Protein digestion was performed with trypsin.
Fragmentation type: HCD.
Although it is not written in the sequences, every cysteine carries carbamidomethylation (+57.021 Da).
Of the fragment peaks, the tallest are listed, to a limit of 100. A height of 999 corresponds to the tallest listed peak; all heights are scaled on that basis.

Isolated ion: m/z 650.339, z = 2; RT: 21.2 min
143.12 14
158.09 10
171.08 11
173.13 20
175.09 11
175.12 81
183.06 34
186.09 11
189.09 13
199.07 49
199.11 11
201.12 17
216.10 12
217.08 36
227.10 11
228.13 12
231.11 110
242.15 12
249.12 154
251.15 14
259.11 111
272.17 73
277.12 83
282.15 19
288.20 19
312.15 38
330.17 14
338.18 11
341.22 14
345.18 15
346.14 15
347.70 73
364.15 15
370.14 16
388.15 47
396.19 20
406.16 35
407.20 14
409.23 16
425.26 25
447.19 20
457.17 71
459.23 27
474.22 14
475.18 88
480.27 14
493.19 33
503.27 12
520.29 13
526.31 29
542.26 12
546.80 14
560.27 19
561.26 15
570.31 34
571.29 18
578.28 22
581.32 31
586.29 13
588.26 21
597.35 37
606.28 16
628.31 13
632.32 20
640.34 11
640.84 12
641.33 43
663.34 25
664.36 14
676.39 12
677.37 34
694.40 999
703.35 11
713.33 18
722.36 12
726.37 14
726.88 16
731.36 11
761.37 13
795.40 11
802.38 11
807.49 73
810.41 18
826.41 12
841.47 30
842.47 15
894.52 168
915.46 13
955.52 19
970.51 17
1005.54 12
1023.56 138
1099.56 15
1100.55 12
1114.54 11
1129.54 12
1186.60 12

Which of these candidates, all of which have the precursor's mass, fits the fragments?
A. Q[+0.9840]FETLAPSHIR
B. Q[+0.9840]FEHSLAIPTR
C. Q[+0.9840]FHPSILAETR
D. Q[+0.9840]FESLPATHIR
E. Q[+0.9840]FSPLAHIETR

D: Q[+0.9840]FESLPATHIR.

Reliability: 99%
Ions assigned: {"175.12": "y1", "288.20": "y2", "425.26": "y3", "526.31": "y4", "597.35": "y5", "694.40": "y6", "347.70": "y6++", "807.49": "y7", "894.52": "y8", "1023.56": "y9", "277.12": "b2", "406.16": "b3", "493.19": "b4", "606.28": "b5", "158.09": "y1-NH3", "676.39": "y6-H2O", "677.37": "y6-NH3", "503.27": "y9-H2O++", "259.11": "b2-H2O", "388.15": "b3-H2O", "475.18": "b4-H2O", "588.26": "b5-H2O", "249.12": "a2", "578.28": "a5", "641.33": "p-H2O++", "173.13": "internal-SL-CO", "189.09": "internal-ES-CO", "199.07": "internal-ES-H2O", "201.12": "internal-SL", "217.08": "internal-ES", "251.15": "internal-HI", "330.17": "internal-ESL", "346.14": "internal-FES-H2O", "364.15": "internal-FES", "407.20": "internal-PATH", "520.29": "internal-PATHI"}